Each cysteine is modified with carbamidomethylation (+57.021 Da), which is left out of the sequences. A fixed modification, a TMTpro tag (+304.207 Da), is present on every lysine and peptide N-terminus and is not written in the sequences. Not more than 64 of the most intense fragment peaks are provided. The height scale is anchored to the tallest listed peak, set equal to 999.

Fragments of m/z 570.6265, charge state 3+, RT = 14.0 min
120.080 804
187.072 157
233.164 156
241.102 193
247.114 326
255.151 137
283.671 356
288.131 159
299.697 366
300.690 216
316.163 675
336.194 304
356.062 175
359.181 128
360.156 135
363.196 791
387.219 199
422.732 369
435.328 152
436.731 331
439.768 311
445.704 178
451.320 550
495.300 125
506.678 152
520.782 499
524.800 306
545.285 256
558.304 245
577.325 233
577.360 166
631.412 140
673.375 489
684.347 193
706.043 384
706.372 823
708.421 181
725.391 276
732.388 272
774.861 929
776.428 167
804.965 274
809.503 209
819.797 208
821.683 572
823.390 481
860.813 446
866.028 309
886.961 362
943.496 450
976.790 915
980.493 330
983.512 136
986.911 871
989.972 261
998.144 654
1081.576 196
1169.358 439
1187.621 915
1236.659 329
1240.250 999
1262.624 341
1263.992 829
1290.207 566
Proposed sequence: DHPAFAPLYFPM
Est. probability: 98%
Intensity explained: 17%
Bond coverage: 6 of 11
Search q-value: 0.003
Protein match: Heme oxygenase 2 (HMOX2, P30519)
Protein positions: 90-101
Termini: one end was not made by the enzyme
Fragment ions:
120.080 804 imm(F)
187.072 157 unknown
233.164 156 unknown
241.102 193 unknown
247.114 326 y2
255.151 137 unknown
283.671 356 unknown
288.131 159 unknown
299.697 366 unknown
300.690 216 unknown
316.163 675 unknown
336.194 304 unknown
356.062 175 unknown
359.181 128 unknown
360.156 135 unknown
363.196 791 b4++
387.219 199 unknown
422.732 369 unknown
435.328 152 unknown
436.731 331 b5++
439.768 311 unknown
445.704 178 unknown
451.320 550 unknown
495.300 125 unknown
506.678 152 unknown
520.782 499 b7++
524.800 306 unknown
545.285 256 unknown
558.304 245 unknown
577.325 233 b8++
577.360 166 unknown
631.412 140 unknown
673.375 489 unknown
684.347 193 unknown
706.043 384 unknown
706.372 823 unknown
708.421 181 unknown
725.391 276 b4
732.388 272 b10++
774.861 929 unknown
776.428 167 unknown
804.965 274 unknown
809.503 209 unknown
819.797 208 unknown
821.683 572 unknown
823.390 481 unknown
860.813 446 unknown
866.028 309 unknown
886.961 362 unknown
943.496 450 b6
976.790 915 unknown
980.493 330 unknown
983.512 136 unknown
986.911 871 unknown
989.972 261 unknown
998.144 654 unknown
1081.576 196 unknown
1169.358 439 unknown
1187.621 915 unknown
1236.659 329 unknown
1240.250 999 unknown
1262.624 341 unknown
1263.992 829 unknown
1290.207 566 unknown

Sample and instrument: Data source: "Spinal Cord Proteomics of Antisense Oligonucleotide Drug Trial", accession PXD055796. Source organism: Homo sapiens. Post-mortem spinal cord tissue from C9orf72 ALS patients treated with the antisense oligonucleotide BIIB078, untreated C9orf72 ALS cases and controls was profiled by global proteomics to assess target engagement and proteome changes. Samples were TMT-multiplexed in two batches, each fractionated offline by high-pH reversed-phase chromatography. Conditions of this sample: run type: fraction series; material: spinal cord tissue; extract: high-pH reversed-phase peptide fraction; fraction: 05. Cleavage enzyme: trypsin. Acquisition details: instrument Orbitrap Astral, fragmentation HCD.